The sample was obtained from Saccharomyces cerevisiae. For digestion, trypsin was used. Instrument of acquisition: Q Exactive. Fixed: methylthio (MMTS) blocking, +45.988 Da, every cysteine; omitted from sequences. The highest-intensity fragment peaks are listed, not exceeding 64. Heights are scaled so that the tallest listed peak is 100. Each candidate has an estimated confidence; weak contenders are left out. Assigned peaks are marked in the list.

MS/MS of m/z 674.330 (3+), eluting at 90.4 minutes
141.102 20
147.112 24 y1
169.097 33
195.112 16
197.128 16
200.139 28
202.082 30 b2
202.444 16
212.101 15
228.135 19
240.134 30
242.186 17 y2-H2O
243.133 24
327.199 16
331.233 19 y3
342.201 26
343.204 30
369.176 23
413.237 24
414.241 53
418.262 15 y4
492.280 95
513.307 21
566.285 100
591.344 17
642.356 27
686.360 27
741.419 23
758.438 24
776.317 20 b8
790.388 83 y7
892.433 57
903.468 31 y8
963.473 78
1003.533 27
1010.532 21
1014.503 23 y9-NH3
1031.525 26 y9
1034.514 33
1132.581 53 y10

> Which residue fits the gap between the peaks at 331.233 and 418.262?
The peaks are 87.029 apart, matching serine (S) with residue mass 87.032.

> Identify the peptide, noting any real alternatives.
NSTSSANNITQIEQDSAIK, probability 99%